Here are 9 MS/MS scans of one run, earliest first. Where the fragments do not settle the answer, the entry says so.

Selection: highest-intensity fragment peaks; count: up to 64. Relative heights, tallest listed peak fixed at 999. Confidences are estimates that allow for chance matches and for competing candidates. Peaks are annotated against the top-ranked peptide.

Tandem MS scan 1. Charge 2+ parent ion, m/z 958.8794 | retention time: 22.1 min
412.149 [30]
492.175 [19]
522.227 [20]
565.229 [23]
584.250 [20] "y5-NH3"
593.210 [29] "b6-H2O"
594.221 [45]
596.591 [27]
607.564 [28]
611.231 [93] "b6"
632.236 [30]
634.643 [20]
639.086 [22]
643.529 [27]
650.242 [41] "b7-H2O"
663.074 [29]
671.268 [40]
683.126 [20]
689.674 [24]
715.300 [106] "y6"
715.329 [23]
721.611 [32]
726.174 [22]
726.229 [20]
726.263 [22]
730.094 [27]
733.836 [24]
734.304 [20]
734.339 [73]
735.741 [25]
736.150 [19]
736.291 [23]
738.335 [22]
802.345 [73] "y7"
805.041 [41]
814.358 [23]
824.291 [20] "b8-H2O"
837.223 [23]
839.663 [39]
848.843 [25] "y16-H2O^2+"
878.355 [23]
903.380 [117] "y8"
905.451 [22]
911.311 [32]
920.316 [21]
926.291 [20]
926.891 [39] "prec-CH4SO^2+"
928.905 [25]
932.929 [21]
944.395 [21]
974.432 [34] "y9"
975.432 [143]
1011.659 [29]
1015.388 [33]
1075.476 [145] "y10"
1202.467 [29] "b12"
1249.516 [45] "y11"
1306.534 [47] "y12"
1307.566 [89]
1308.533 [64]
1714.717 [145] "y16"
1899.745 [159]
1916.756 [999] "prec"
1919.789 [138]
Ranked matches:
1. SDSGTYGC(+71.04)TATSNM(+15.99)GSYK (confidence 0.90)
Stretches of unproven order: S1-D2, S3-Y6, N13-K18

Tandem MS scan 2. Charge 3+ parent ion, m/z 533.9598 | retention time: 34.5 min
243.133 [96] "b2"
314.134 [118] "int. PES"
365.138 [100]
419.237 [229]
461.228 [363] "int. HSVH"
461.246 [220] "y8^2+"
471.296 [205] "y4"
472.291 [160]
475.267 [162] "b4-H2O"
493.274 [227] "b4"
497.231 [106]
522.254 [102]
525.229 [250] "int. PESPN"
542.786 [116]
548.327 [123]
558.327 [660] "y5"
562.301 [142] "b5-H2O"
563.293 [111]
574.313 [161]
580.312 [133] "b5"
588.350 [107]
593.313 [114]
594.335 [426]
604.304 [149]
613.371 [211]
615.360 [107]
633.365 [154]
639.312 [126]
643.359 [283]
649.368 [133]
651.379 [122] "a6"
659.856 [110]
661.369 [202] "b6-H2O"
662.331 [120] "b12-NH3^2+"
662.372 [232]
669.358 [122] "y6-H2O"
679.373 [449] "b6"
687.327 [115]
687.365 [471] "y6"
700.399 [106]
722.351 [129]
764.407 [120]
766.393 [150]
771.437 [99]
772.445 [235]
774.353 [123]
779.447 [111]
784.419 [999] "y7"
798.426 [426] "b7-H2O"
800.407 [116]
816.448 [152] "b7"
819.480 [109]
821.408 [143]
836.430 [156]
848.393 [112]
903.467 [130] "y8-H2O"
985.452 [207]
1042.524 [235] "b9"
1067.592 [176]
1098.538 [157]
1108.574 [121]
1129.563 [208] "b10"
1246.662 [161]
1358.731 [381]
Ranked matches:
1. ELLHSVHPESPNLK (confidence 0.99)
Stretches of unproven order: E1-L2, L3-H4, P11-K14

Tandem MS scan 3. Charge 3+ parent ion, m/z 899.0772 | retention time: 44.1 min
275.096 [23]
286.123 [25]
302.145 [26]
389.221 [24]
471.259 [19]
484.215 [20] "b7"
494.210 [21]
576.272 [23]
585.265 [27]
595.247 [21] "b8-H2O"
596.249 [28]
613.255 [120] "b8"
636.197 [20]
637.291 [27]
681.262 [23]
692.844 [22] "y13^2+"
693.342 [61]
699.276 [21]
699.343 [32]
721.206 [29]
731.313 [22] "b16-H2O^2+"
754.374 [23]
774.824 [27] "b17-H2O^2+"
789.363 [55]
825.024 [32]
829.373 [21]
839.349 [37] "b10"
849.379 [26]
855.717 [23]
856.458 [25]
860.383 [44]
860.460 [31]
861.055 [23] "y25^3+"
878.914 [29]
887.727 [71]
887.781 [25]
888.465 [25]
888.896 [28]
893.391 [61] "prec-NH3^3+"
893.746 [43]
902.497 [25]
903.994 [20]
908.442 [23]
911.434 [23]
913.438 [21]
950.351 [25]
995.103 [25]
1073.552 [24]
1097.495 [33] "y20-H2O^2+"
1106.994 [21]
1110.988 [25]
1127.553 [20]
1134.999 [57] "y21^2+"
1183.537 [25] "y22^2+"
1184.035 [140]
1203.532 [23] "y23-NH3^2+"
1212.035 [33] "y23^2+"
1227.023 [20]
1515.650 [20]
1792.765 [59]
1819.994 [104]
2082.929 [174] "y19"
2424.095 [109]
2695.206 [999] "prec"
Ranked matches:
1. GGSAGPGEPEYGHDPASGGIFSSDYKR (confidence 0.90)
Stretches of unproven order: S3-A4, P9-E10, Y11-D14, P15-R27

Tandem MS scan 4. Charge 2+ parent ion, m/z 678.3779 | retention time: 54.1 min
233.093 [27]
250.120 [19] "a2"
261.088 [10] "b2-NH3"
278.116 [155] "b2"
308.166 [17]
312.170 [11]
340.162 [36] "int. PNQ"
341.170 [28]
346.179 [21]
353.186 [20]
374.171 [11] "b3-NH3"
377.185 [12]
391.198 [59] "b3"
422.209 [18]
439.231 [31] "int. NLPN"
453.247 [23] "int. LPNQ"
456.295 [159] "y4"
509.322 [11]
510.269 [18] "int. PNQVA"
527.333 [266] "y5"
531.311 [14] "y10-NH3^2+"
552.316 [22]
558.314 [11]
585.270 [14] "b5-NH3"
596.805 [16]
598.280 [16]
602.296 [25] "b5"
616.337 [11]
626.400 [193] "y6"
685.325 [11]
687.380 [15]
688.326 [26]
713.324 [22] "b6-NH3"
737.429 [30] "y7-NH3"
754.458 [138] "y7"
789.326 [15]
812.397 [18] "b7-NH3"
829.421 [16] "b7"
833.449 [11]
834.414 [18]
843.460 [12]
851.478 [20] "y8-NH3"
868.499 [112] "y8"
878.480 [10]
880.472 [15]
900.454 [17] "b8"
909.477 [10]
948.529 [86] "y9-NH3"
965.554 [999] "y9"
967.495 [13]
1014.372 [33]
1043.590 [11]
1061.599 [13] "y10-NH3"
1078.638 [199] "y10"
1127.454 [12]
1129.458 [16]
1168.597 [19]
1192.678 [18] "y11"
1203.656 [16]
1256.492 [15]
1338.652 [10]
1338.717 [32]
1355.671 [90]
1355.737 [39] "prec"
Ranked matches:
1. YNLPNQVAPLAR (confidence 0.99)
Stretches of unproven order: P9-R12

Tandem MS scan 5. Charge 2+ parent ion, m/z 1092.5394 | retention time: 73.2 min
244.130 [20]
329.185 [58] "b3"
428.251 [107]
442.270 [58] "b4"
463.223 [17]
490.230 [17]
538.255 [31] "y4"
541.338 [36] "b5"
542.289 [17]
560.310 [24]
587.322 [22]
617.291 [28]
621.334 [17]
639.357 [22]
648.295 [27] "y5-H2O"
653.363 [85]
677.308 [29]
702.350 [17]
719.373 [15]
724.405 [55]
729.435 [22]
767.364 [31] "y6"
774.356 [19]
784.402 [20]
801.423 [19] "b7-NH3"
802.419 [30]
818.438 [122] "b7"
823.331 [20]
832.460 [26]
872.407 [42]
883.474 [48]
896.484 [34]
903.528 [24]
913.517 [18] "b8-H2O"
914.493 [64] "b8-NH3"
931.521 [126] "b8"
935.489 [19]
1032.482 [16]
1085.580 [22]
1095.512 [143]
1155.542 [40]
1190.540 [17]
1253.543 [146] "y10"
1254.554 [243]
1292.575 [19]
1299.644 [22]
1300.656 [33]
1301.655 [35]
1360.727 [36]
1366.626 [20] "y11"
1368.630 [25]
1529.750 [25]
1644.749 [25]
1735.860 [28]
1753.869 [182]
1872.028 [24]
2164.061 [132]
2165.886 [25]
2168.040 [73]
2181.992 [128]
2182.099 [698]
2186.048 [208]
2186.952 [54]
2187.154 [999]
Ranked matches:
1. TNLIVNYLPQNM(+15.99)TQDEFK (confidence 0.90)
Stretches of unproven order: T1-L3, N6-Y7, P9-M12, T13-Q14, D15-K18

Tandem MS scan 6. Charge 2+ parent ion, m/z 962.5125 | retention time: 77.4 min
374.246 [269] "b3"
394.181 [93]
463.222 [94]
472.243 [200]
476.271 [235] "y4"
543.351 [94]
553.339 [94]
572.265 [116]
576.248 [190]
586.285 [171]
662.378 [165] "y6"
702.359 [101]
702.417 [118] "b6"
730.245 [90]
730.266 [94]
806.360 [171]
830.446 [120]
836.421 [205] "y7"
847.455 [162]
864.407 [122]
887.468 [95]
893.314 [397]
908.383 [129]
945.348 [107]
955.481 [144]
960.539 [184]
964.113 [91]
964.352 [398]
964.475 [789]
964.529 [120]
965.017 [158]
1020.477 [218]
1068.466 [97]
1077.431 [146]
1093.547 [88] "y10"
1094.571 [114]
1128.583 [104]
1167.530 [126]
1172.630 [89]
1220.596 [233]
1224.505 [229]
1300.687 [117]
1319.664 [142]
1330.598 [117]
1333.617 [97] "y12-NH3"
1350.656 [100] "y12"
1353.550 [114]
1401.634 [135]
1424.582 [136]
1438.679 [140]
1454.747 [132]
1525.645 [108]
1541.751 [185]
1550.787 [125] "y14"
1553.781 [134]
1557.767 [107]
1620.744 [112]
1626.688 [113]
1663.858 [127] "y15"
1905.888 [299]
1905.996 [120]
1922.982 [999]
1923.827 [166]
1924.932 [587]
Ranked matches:
1. FIILSQEGSLC(+71.04)SVSIEK (confidence 0.90)
Stretches of unproven order: F1-I2, L4-S5, G8-L10, S12-V13, S14-K17
Probably mixed in: EVMYAYVDQLDFC(+71.04)EK (2+, m/z 962.43): 1068.466 is y8, 1167.530 is y9, 1330.598 is y10, 1401.634 is y11

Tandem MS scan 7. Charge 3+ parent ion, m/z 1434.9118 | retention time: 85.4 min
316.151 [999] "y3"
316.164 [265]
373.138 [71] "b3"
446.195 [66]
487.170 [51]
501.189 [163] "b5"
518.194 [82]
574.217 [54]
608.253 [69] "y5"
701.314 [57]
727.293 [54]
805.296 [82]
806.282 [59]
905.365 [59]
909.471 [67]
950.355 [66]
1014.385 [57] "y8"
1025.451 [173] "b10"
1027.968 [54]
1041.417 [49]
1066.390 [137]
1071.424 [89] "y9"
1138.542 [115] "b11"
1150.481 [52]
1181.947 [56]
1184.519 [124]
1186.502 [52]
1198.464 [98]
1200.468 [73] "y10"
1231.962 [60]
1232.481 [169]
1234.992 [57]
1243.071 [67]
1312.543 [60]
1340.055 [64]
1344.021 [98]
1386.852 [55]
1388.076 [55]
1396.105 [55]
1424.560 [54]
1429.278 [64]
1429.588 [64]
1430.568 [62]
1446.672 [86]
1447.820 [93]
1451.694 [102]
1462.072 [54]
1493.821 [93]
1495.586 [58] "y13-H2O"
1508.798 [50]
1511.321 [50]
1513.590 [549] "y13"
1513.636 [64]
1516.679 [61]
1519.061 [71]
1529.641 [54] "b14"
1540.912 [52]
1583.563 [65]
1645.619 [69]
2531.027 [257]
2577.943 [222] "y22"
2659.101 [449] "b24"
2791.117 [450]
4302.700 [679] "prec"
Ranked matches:
1. NEEGAPQEGILEDM(+15.99)PVDPDNEAYEMPSEEGYQDYEPEA (confidence 0.80)
2. NEEGAPQEGILEDMPVDPDNEAYEM(+15.99)PSEEGYQDYEPEA (confidence 0.10)
These differ only in where the modification sits.

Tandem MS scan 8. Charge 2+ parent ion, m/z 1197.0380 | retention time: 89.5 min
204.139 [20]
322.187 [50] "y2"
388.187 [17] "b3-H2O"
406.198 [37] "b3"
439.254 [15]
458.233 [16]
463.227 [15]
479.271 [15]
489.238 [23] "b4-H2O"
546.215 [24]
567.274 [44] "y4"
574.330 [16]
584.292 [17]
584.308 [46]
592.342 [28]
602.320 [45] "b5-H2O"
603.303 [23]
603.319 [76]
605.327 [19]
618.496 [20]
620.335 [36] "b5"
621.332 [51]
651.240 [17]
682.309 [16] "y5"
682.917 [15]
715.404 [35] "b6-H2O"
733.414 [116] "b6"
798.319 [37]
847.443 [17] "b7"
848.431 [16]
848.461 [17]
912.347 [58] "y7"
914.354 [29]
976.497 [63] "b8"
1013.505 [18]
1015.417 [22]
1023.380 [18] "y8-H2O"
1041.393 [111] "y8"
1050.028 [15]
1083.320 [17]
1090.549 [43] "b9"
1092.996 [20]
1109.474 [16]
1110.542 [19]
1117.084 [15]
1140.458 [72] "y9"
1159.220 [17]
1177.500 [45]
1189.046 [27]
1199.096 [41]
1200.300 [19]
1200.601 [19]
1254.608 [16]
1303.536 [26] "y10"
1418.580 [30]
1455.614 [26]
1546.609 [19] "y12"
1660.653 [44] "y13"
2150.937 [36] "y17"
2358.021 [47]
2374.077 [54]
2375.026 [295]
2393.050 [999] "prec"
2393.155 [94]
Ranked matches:
1. ELYTLLNENYVEDDDNMFR (confidence 0.99)
Stretches of unproven order: E1-L2, T4-L5, N16-M17, F18-R19

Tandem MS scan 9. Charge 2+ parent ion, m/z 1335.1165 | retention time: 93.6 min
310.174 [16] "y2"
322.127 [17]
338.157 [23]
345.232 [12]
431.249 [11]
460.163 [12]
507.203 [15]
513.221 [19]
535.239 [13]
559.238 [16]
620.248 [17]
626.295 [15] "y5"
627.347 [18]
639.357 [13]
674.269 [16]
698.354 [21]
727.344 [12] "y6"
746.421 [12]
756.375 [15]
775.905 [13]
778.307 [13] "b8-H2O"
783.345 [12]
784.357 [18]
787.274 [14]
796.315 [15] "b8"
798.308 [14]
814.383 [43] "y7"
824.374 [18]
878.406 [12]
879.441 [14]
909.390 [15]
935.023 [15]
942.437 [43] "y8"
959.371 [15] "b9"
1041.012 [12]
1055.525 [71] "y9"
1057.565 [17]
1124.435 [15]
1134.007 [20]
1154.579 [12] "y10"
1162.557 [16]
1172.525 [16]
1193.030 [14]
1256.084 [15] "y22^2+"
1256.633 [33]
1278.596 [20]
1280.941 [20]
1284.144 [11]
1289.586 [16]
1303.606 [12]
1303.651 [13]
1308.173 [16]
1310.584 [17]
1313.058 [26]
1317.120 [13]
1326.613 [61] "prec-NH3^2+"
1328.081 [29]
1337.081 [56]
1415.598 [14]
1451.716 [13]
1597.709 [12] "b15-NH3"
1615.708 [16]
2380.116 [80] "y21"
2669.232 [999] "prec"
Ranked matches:
1. SAMGAGFC(+71.04)YINDLTVIQSTQGMYK (confidence 0.90)
Stretches of unproven order: S1-A2, G4-C8, I10-T14, Q20-M22, Y23-K24

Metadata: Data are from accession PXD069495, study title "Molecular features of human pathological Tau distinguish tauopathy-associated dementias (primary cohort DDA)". The sample analysed here came from Homo sapiens. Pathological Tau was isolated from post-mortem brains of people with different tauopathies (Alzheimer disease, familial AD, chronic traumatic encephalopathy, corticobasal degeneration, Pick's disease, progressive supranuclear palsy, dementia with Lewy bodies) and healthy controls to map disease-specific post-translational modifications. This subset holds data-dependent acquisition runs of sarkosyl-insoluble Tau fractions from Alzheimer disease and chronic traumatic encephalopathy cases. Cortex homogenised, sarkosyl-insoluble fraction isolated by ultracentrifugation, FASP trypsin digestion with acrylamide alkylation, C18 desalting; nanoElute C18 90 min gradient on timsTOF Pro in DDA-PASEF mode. Sample conditions: material: cerebral cortex; clinical group: chronic traumatic encephalopathy; extract: sarkosyl-insoluble fraction. The digesting enzyme was trypsin. For these measurements the instrument was timsTOF Pro.